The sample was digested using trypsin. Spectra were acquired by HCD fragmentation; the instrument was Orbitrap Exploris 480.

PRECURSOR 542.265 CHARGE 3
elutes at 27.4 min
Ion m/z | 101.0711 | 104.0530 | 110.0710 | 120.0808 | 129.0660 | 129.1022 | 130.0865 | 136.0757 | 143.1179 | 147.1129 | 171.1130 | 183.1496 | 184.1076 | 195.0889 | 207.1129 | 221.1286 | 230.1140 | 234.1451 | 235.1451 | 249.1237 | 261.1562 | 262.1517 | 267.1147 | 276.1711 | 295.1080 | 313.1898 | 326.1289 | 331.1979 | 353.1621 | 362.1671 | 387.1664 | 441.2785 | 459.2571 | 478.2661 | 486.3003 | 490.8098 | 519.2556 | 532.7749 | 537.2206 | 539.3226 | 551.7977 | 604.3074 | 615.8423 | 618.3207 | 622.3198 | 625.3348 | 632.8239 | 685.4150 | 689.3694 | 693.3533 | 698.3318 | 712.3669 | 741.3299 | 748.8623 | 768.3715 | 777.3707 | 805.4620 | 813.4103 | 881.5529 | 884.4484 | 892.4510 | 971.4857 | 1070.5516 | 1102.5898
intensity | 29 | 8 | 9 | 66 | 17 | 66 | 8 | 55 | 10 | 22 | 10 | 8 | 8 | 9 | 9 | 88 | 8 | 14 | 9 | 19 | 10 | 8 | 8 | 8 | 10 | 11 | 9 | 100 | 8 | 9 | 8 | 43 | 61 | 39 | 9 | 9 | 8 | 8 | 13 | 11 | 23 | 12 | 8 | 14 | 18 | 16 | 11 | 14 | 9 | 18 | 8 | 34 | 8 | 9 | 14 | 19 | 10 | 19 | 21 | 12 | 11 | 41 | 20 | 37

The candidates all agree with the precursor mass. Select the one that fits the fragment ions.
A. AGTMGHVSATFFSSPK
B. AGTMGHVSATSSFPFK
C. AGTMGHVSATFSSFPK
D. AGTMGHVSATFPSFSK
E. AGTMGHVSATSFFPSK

Best fit: E

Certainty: 99%
Explained peaks:
a(2)	101.07
immonium M	104.05
immonium H	110.07
immonium F	120.08
b(2)	129.07
y(1)-H2O	129.10
y(1)-NH3	130.09
y(1)	147.11
int GH	195.09
b(3)	230.11
y(2)	234.15
y(3)-H2O	313.19
int MGH	326.13
y(3)	331.20
b(8)-H2O^2	362.17
y(4)	478.27
b(6)-H2O	537.22
y(11)^2	604.31
y(5)	625.33
y(12)^2	632.82
y(13)^2	698.33
y(6)	712.37
b(8)	741.33
y(14)^2	748.86
y(15)-H2O^2	768.37
y(15)^2	777.37
y(7)	813.41
y(8)	884.45
y(9)	971.49
y(10)	1070.55
Probable co-eluting peptide: TFFKPLAQAYPTNK (3+), giving b(2) 249.12, y(2) 261.16, y(4) 459.26, y(5) 622.32, y(6) 693.35, b(7) 805.46, y(8) 892.45, y(10) 1102.59